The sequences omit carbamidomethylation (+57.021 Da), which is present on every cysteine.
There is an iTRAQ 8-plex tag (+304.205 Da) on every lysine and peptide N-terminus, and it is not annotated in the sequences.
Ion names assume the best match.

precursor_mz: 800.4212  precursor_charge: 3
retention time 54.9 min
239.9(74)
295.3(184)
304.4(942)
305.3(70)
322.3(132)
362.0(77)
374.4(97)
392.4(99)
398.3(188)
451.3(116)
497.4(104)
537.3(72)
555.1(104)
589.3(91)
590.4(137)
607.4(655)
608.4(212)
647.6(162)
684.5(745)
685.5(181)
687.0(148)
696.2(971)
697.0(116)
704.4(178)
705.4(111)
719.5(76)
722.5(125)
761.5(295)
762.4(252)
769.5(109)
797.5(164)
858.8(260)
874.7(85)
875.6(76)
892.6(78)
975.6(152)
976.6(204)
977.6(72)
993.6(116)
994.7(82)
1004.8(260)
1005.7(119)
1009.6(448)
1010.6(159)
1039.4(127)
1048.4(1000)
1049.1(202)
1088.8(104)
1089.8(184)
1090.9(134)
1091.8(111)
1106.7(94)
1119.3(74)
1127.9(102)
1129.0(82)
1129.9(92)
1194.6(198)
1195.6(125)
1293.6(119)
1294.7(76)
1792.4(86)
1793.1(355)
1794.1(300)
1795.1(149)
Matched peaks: y2 = 322.3 | y3++ = 239.9 | y4 = 607.4 | y4++ = 304.4 | y5 = 722.5 | y5++ = 362.0 | y7 = 892.6 | y8 = 993.6 | y8++ = 497.4 | y9 = 1106.7 | y12++ = 696.2 | y15++ = 858.8 | y17++ = 1004.8 | b1 = 392.4 | b3 = 684.5 | b4 = 797.5 | b6 = 1009.6 | b8 = 1194.6 | b9 = 1293.6 | b9++ = 647.6 | b14 = 1793.1 | b16++ = 1039.4 | y4-H2O = 589.3 | y4-NH3 = 590.4 | y6-H2O = 761.5 | y8-H2O = 975.6 | y8-NH3 = 976.6 | y12-H2O++ = 687.0 | b2-H2O = 537.3 | a4 = 769.5 | y4 13C = 608.4 | b3 13C = 685.5 | y8-NH3 13C = 977.6 | y8 13C = 994.7 | b6 13C = 1010.6 | b8 13C = 1195.6 | b9 13C = 1294.7 | b14 13C = 1794.1
Best candidate: SYELPDGQVITIGN(+0.98)ERFR
Confidence in the match: 99%
Mods: deamidation on N14 | Calculated monoisotopic mass: 2398.2435 Da | Error: -0.7 ppm | Explained intensity: 68% | Bonds covered: 12 of 17 | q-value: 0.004 | Precursor neutral mass: 2398.242 Da | Residues the ladder does not order: Y2-E3, P5-D6, G7-Q8, I12-G13, F17-R18

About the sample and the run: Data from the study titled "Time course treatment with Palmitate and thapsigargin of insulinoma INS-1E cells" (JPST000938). The sample was taken from Rattus rattus. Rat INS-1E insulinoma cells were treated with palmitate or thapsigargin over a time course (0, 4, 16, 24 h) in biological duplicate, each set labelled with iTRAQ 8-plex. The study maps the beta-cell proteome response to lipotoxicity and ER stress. Recorded for this sample: material: INS-1E insulinoma cells; strain: INS-1E. Digestion was done with trypsin. Tandem mass spectra were obtained on LTQ Orbitrap Velos by means of CID fragmentation. Fragment tolerance: 0.5 m/z.